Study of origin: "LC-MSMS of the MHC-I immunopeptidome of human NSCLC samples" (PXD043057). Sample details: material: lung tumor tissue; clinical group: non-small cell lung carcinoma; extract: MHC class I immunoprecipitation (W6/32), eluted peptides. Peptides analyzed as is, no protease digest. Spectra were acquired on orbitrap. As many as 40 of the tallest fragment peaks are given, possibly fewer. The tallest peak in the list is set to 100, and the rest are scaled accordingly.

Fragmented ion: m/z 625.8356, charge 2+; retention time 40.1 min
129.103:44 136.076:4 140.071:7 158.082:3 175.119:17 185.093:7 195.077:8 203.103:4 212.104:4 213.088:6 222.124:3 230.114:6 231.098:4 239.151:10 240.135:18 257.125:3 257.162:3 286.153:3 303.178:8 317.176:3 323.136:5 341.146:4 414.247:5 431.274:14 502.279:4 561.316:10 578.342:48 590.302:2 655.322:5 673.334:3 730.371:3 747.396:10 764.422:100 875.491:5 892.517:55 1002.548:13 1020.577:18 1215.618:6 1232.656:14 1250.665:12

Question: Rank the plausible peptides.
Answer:
#1 ETQKWFKQR, probability 0.99

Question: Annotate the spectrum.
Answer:
m/z 175.119: y1
m/z 203.103: a2
m/z 212.104: TQ-H2O internal
m/z 213.088: b2-H2O
m/z 230.114: TQ internal
m/z 231.098: b2
m/z 257.162: QK internal
m/z 286.153: y2-NH3
m/z 303.178: y2
m/z 341.146: b3-H2O
m/z 414.247: y3-NH3
m/z 431.274: y3
m/z 502.279: y7-NH3++
m/z 561.316: y8++
m/z 578.342: y4
m/z 655.322: b5-H2O
m/z 673.334: b5
m/z 747.396: y5-NH3
m/z 764.422: y5
m/z 875.491: y6-NH3
m/z 892.517: y6
m/z 1020.577: y7
m/z 1250.665: p

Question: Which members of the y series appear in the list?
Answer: y1, y2, y3, y4, y5, y6, y7 and y8.

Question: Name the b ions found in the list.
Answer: b2 and b5.